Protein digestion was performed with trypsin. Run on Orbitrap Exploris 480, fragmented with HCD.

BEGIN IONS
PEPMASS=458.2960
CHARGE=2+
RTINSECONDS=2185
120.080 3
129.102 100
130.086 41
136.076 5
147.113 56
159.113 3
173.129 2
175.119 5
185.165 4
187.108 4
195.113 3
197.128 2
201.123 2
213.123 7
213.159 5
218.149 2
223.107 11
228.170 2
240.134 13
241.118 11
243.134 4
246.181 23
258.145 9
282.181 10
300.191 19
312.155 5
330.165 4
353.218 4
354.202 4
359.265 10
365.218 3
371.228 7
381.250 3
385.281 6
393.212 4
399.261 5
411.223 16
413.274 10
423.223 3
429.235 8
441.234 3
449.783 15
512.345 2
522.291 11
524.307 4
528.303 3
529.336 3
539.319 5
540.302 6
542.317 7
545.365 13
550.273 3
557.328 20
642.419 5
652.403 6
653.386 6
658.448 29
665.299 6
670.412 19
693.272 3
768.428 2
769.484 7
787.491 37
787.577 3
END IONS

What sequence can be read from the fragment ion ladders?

The uncharged mass of the precursor at m/z 458.2960 (2+) is 914.577 Da.

The y-ion series, read from the C-terminus, with a start of 19.018 (water plus a proton):
y1 147.113: +128.095 = K
y2 246.181: +99.068 = V
y3 359.265: +113.084 = L/I
y5 545.365: +186.100 = tentatively S + V, order unknown
y6 658.448: +113.083 = L/I
y7 787.491: +129.043 = E
Difference between MH+ and the last y ion: 128.09 = K

The b ions, taken from the N-terminus, build up from a proton (1.007):
b2 258.145: +257.138 = tentatively E + K, or R + T, order unknown
b3 371.228: +113.083 = L/I
b5 557.328: +186.100 = tentatively S + V, order unknown
b6 670.412: +113.084 = L/I
b7 769.484: +99.072 = V
From the final b ion to the full peptide (MH+, water subtracted): 128.09 = K

Reading, N- to C-terminus: KEL[gap 186.100]LVK (unresolved stretches are given as masses). Leu and Ile weigh the same, so both are written L.

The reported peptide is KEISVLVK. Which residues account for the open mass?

186.100 Da is SV, whose residues add up to 186.100.
The peptide's calculated mass is 914.580 Da.

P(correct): 99%
Explained peaks: [(129.102, "y1-H2O"), (130.086, "y1-NH3"), (147.113, "y1"), (159.113, "internal SV-CO"), (173.129, "internal IS-CO"), (185.165, "internal VL-CO"), (187.108, "internal SV"), (201.123, "internal IS"), (213.159, "internal VL"), (228.170, "y2-H2O"), (240.134, "b2-H2O"), (241.118, "b2-NH3"), (243.134, "internal EI"), (246.181, "y2"), (258.145, "b2"), (282.181, "internal ISV-H2O"), (300.191, "internal ISV"), (312.155, "internal EIS-H2O"), (330.165, "internal EIS"), (353.218, "b3-H2O"), (354.202, "b3-NH3"), (359.265, "y3"), (371.228, "b3"), (399.261, "internal SVLV"), (413.274, "internal ISVL"), (429.235, "internal EISV"), (441.234, "b4-NH3"), (449.783, "p-NH3++"), (529.336, "a5"), (539.319, "b5-H2O"), (540.302, "b5-NH3"), (545.365, "y5"), (557.328, "b5"), (642.419, "a6"), (652.403, "b6-H2O"), (653.386, "b6-NH3"), (658.448, "y6"), (670.412, "b6"), (769.484, "b7"), (787.491, "y7")]